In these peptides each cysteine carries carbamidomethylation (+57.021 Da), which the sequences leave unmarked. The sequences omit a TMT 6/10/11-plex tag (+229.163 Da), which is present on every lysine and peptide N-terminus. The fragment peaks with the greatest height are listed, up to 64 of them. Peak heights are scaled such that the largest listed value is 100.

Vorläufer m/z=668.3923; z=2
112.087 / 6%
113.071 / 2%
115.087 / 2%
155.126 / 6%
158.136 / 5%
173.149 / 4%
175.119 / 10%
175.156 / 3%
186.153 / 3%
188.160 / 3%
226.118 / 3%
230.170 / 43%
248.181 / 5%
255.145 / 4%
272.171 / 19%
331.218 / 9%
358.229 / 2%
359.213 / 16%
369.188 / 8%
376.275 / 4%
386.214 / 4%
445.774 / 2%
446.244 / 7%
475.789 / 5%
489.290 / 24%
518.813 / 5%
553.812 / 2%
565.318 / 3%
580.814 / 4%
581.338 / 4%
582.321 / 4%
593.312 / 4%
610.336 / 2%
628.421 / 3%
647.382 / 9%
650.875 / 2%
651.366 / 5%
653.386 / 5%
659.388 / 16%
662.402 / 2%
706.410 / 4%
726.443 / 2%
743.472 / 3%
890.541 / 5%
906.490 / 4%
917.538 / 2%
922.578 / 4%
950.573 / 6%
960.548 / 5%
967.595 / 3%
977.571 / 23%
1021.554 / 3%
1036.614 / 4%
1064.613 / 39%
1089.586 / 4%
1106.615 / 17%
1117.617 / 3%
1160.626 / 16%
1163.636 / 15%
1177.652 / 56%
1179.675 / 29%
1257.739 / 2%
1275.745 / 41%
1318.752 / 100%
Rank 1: ESFKNPR (confidence 0.99)
Elemental formula: C54[13C]8H100N14[15N]2O16
Bond coverage: 6 of 6
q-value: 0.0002
Precursor neutral mass: 1334.770 Da
Ions assigned: 230.170 -> cleaved tag, 1064.613 -> b5, 489.290 -> y6++, 977.571 -> y6, 272.171 -> y2, 359.213 -> b1, 659.388 -> p-H2O++, 175.119 -> y1, 331.218 -> a1, 369.188 -> y3-NH3, 446.244 -> b2, 950.573 -> b4, 112.087 -> immonium R-NH3, 890.541 -> y5, 475.789 -> b4++, 960.548 -> y6-NH3, 593.312 -> b3, 386.214 -> y3, 255.145 -> y2-NH3, 581.338 -> b6++, 1036.614 -> a5, 706.410 -> SFKN internal, 922.578 -> a4, 743.472 -> y4, 565.318 -> a3, 726.443 -> y4-NH3, 445.774 -> y5++

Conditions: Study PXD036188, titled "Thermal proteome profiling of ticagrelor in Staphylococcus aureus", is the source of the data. Organism: Staphylococcus aureus. The sample: tmt mix: ticagrelor doses and temperatures (2D thermal proteome profiling). Proteins were proteolysed with trypsin. The mass spectrometer was Q Exactive.